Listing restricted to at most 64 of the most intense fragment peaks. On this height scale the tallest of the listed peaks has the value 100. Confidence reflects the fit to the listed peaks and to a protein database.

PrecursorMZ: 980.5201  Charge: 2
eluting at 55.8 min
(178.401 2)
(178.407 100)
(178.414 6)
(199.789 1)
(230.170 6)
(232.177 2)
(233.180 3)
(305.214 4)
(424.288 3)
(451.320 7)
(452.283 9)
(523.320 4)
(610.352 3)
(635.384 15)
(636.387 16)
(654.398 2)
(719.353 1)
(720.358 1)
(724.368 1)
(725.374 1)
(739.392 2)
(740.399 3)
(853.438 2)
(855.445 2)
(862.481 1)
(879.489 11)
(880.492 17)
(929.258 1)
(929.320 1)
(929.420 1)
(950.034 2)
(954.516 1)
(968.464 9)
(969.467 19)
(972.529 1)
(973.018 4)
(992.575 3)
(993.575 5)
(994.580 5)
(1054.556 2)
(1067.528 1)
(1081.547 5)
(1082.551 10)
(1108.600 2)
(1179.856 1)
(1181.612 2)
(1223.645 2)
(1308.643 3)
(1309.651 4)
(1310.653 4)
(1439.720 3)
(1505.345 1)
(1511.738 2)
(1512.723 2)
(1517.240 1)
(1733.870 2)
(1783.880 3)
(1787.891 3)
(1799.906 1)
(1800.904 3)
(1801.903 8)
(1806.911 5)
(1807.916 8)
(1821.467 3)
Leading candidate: [+304.2071]-FASENDLPEW[+15.9949]K[+304.2071]
Est. probability: 0.70
Lower-ranked matches: another sequence or form, probability 0.30
Neutral mass: 1959.026 Da
Identified fragments: cleaved tag 305.214; a1 424.288; y1 451.320; b1 452.283; b2 523.320; b3 610.352; y2-H2O 635.384; b4 739.392; b5 853.438; y4 879.489; b6 968.464; y5 992.575; b7 1081.547

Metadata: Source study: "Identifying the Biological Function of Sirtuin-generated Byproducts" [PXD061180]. Biological source: Homo sapiens. Protease used: trypsin. Spectra were recorded on Orbitrap Fusion Lumos using HCD fragmentation.